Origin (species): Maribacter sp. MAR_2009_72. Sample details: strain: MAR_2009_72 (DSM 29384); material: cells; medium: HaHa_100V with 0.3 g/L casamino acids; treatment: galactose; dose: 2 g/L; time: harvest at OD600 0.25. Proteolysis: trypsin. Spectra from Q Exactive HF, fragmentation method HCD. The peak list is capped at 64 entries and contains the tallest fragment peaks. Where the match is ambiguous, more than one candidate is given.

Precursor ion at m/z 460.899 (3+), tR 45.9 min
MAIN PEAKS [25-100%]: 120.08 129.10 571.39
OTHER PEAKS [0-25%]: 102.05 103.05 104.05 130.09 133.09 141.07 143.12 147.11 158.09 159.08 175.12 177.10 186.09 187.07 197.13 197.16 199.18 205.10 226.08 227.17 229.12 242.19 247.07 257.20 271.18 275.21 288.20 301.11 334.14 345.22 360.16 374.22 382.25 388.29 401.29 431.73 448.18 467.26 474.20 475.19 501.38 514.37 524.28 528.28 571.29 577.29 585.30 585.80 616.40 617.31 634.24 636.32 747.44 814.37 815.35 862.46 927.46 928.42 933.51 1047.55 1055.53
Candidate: FGENADMDLLKK [very high, 99%]
Molecular formula: C60H97N15O20S; Monoisotopic mass: 1379.6755 Da; Matched intensity: 70%; Bonds covered: 11 of 11; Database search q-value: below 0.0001
Fragment ions: imm(E) (102.05) | imm(M) (104.05) | imm(F) (120.08) | y1-H2O (129.10) | y1-NH3 (130.09) | y1 (147.11) | int. NA-CO (158.09) | int. GE-CO (159.08) | a2 (177.10) | int. NA (186.09) | int. GE (187.07) | int. LL-CO (199.18) | b2 (205.10) | int. LL (227.17) | int. DL (229.12) | int. LK (242.19) | int. DM (247.07) | y2-H2O (257.20) | y2 (275.21) | int. GEN (301.11) | b3 (334.14) | int. MDL (360.16) | y6 2+ (374.22) | y3 (388.29) | y7 2+ (431.73) | b4 (448.18) | y8 2+ (467.26) | int. DMDL (475.19) | y4 (501.38) | y9 2+ (524.28) | y5 (616.40) | y11 2+ (617.31) | b6 (634.24) | y6 (747.44) | y7 (862.46) | y8 (933.51) | y9 (1047.55)